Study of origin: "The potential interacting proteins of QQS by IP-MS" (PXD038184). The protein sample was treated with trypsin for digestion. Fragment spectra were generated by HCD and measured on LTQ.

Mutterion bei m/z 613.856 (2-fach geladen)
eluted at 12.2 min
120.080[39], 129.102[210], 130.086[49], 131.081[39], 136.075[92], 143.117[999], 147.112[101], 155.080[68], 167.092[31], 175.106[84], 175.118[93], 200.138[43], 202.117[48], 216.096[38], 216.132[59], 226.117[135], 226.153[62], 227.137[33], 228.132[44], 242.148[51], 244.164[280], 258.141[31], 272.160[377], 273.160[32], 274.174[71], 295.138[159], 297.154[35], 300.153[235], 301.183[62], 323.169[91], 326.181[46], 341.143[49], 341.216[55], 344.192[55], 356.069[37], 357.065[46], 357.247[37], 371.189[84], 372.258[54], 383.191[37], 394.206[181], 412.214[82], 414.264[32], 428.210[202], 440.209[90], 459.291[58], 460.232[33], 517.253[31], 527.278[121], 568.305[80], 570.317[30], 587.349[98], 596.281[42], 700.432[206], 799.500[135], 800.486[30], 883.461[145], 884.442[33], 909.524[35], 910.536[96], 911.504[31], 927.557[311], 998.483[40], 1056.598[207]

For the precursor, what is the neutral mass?
By the relation M = (m/z − 1.00728) × 2, M is 1225.697 Da.

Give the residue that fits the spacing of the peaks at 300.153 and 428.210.
gap=128.057; residue=glutamine (Q); residue mass=128.059

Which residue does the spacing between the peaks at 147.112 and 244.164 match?
The interval measures 97.052 and matches proline (P), residue mass 97.053.

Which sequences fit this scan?
1. [Carbamidomethyl]-IEQVIQSKPK 0.85

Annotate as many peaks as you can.
y_1-H2O = 129.10, y_1-NH3 = 130.09, a_1 = 143.12, y_1 = 147.11, internal QV-CO = 200.14, internal QS = 216.10, internal SK = 216.13, y_2-H2O = 226.15, y_2-NH3 = 227.14, internal QV = 228.13, internal IQ = 242.15, y_2 = 244.16, a_2 = 272.16, b_2 = 300.15, internal QSK-H2O = 326.18, internal QVI = 341.22, internal QSK = 344.19, y_3 = 372.26, b_3 = 428.21, y_4 = 459.29, b_4 = 527.28, y_5-NH3 = 570.32, y_5 = 587.35, y_6 = 700.43, y_7 = 799.50, y_8-NH3 = 910.54, y_8 = 927.56, y_9 = 1056.60

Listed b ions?
b2, b3 and b4.

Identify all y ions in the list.
y1, y2, y3, y4, y5, y6, y7, y8 and y9.

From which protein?
Probable voltage-gated potassium channel subunit beta (KAB1, O23016), residues 313 to 322 (shared; other genes: 1).

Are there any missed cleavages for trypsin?
No site was missed.